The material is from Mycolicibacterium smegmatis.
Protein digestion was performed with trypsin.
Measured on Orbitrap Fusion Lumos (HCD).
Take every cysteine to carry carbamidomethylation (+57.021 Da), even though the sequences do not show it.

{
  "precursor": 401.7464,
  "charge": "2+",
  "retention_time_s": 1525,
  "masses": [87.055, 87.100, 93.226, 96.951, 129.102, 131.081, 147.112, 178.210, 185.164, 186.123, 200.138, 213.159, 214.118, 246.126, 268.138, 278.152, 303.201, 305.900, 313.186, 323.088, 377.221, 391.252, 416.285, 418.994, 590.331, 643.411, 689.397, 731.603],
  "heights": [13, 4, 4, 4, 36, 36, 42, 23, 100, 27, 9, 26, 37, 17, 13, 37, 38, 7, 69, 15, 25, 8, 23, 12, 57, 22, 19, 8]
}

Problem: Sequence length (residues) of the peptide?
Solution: The peptide is 7 residues long.

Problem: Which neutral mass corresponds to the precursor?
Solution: From (m/z − 1.00728) × 2 we get 801.478 Da.

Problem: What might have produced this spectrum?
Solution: LVNVVMK
Confidence in the match: firm, 99%

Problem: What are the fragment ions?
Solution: y1 at 147.112, y2 at 278.152, y3 at 377.221, y5 at 590.331, y6 at 689.397, b2 at 213.159, y1-H2O at 129.102, a2 at 185.164, int VN-CO at 186.123, int VN at 214.118, int VNV at 313.186, imm(N) at 87.055

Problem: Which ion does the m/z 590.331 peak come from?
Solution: At m/z 590.331: y5, corresponding to the last 5 residues (NVVMK), charge 1+.

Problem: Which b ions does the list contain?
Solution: b2.